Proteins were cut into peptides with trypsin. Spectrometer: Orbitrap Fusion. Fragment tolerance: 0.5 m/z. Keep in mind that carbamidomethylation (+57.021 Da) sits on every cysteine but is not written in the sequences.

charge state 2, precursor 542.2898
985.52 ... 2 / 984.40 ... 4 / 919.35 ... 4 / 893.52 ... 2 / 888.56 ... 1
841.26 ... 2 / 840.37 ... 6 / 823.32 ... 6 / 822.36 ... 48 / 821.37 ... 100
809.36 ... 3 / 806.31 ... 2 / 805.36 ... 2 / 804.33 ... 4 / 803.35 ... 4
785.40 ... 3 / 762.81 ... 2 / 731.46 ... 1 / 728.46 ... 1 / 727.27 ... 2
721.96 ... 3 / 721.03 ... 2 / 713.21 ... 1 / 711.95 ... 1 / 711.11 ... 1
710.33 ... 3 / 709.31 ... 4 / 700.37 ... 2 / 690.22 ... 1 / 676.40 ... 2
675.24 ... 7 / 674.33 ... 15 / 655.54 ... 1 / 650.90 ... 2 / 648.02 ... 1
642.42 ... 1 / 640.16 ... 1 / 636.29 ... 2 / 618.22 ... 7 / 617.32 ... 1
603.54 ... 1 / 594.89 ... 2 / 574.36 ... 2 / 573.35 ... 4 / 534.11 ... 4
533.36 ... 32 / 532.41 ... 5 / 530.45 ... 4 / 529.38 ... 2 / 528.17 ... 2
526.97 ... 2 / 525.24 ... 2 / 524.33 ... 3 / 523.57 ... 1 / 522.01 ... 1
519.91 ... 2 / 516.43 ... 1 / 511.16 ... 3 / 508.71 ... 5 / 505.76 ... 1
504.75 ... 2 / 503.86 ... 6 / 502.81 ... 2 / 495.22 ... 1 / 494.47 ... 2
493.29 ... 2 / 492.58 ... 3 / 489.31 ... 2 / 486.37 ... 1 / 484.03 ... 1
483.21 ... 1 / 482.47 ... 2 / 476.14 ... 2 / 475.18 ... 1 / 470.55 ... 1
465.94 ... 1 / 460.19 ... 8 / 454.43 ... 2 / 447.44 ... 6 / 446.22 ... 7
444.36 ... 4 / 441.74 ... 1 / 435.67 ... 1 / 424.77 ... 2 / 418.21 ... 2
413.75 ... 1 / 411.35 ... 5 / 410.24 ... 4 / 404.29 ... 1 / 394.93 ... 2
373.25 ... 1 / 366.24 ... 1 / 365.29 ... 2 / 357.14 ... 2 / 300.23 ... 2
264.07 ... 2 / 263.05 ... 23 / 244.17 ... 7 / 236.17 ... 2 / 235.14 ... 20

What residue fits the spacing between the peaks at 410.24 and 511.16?
The spacing of 100.92 matches threonine (T), whose residue mass is 101.05.

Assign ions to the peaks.
- a2, 235.14
- y2, 244.17
- b2, 263.05
- y3, 357.14
- b3, 410.24
- b4, 511.16
- parent-18^2, 533.36
- y5, 573.35
- y5 13C, 574.36
- y6, 674.33
- y6 13C, 675.24
- b6-18, 709.31
- y7-18, 803.35
- y7-17, 804.33
- y7-17 13C, 805.36
- y7, 821.37
- y7 13C, 822.36
- b7, 840.37
- b7 13C, 841.26
- b8-18, 919.35
- y8, 984.40
- y8 13C, 985.52

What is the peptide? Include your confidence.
{"VYFTESIPK": 0.99}

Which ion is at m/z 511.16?
m/z 511.16 represents b4, namely the first 4 residues (VYFT), charge 1+.

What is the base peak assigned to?
The signal at m/z 821.37 is annotated y7: the last 7 residues (FTESIPK), charge 1+.

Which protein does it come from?
4-coumarate--CoA ligase (KP509_15G048400, A0A8T2T7G8), residues 536 to 544.

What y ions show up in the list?
y2, y3, y5, y6, y7 and y8.